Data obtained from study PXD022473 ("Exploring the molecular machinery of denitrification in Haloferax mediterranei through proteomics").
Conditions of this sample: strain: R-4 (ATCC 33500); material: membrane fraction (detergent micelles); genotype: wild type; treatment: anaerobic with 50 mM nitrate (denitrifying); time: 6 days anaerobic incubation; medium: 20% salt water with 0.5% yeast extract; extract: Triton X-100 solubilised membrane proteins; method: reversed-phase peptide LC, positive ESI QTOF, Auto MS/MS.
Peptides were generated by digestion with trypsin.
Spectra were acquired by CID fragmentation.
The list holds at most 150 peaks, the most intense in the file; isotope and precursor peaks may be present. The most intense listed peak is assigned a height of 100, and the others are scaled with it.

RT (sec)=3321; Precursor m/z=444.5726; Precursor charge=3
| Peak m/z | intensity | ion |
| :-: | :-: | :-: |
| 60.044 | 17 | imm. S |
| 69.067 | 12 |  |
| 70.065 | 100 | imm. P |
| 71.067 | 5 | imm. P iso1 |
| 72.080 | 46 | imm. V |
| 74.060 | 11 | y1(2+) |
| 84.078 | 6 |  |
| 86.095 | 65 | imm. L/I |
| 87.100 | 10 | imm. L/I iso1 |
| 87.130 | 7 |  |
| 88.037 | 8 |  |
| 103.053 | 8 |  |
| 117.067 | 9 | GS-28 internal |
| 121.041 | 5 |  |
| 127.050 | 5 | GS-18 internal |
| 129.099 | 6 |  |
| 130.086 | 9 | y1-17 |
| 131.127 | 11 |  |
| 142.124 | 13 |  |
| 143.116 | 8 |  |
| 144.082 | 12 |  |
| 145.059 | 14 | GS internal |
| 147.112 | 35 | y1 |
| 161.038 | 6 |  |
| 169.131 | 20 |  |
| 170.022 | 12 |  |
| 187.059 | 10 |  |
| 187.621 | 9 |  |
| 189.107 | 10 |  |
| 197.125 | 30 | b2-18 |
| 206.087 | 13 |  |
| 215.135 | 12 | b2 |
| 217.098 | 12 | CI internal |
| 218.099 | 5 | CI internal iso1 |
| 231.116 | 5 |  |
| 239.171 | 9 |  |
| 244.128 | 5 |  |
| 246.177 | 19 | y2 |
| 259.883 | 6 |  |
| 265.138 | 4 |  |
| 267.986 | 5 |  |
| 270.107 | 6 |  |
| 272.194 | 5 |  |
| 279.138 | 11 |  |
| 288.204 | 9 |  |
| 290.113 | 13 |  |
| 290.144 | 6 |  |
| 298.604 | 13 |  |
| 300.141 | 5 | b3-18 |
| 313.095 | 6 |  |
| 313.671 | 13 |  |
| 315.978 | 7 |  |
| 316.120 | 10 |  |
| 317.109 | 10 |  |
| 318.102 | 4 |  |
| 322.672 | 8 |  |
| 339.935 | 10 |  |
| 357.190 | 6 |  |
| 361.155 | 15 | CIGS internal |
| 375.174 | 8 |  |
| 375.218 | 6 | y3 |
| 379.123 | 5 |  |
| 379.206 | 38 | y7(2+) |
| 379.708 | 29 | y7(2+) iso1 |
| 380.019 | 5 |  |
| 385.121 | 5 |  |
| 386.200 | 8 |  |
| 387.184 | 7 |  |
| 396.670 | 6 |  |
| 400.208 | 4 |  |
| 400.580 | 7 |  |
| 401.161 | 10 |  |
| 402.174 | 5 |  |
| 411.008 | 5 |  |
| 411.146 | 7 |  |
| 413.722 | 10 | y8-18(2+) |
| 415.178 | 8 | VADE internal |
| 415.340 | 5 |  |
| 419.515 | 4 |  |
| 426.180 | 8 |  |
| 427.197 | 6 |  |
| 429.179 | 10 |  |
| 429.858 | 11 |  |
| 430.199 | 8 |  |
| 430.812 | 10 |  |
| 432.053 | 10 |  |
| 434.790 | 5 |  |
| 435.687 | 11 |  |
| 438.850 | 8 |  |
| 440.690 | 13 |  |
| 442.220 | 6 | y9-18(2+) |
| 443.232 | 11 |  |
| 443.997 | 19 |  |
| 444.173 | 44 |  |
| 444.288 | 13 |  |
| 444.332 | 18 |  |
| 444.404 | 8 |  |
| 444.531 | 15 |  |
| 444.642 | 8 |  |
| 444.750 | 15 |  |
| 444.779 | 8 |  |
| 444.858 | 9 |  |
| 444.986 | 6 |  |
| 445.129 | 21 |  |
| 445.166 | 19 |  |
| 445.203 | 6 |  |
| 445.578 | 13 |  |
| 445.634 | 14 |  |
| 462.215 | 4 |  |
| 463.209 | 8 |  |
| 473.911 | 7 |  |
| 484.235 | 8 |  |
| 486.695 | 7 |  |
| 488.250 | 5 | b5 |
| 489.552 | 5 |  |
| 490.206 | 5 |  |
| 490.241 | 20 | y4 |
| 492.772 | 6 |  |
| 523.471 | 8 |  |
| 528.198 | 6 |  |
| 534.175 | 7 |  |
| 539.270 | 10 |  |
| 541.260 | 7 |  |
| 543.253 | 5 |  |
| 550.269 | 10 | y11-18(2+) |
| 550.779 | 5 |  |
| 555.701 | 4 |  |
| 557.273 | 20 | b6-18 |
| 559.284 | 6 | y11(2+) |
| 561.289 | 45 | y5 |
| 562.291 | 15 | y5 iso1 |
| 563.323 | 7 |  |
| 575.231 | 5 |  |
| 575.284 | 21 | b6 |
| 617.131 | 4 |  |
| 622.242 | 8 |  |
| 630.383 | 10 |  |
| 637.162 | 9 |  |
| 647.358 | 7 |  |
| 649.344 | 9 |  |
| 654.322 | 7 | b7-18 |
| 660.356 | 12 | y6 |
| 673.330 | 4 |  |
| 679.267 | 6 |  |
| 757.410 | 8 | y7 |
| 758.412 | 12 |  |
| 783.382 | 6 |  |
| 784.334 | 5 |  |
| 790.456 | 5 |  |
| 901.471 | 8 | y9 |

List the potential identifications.
LTCIGSPVADEVK (prob. 90%)

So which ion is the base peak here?
The peak at m/z 70.065 is the ion imm. P, which here means the immonium ion of proline.

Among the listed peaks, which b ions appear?
b2, b5 and b6.

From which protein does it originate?
(2Fe-2S)-binding protein (fdx, I3R8W4), residues 101 to 113.

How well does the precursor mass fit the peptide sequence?
The m/z should be 444.5674 in theory, so the error is +11.8 ppm.